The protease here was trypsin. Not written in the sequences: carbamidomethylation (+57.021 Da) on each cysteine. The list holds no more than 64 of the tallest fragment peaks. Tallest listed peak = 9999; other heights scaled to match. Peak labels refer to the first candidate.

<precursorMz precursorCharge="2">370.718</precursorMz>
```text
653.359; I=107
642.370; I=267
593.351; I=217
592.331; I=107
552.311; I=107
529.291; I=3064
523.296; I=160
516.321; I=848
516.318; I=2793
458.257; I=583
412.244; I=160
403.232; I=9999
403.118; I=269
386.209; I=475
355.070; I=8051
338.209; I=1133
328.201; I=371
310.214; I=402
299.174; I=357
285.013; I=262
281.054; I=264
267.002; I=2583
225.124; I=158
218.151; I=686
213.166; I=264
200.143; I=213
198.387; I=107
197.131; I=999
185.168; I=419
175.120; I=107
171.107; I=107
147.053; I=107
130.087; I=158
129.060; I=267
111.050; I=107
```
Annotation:
m/z 403.232: y4
m/z 516.318: y5
m/z 338.209: b3
m/z 197.131: a2
m/z 218.151: y2
m/z 386.209: y4-NH3
m/z 310.214: a3
m/z 328.201: y3-H2O
m/z 299.174: LGQ internal
m/z 523.296: b5
m/z 130.087: y1-NH3
m/z 225.124: b2
Possible sequences:
#1 [Gln->pyro-Glu]-QILGQAK, 45%
#2 [Gln->pyro-Glu]-QIIGQAK, 45%
Measured neutral mass: 739.421 Da